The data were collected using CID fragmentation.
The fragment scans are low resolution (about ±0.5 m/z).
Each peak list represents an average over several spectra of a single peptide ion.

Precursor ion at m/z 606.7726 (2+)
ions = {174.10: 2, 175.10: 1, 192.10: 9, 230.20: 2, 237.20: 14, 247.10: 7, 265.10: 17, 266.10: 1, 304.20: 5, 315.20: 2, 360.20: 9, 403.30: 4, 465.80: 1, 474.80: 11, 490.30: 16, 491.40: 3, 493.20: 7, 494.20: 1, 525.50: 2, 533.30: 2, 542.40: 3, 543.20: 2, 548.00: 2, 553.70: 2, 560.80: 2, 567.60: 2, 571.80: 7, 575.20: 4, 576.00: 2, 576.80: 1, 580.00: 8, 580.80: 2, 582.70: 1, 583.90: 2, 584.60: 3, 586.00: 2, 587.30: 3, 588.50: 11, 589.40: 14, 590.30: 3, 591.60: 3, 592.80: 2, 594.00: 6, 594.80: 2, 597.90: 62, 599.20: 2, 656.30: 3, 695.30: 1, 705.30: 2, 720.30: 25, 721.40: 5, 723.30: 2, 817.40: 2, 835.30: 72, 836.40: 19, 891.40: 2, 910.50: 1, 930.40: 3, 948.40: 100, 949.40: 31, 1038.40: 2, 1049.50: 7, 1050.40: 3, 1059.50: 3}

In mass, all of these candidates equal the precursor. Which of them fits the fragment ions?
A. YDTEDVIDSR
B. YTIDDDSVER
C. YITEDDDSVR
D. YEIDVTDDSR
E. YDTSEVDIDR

Which one? B, YTIDDDSVER.

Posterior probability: 0.99
Peaks accounted for: 304.20 (y2) | 403.30 (y3) | 490.30 (y4) | 720.30 (y6) | 835.30 (y7) | 948.40 (y8) | 474.80 (y8^2) | 1049.50 (y9) | 265.10 (b2) | 493.20 (b4) | 723.30 (b6) | 1038.40 (b9) | 587.30 (y5-H2O) | 930.40 (y8-H2O) | 247.10 (b2-H2O) | 360.20 (b3-H2O) | 705.30 (b6-H2O) | 237.20 (a2) | 597.90 (prec-H2O^2) | 491.40 (y4 13C) | 494.20 (b4 13C) | 721.40 (y6 13C) | 836.40 (y7 13C) | 949.40 (y8 13C) | 1050.40 (y9 13C)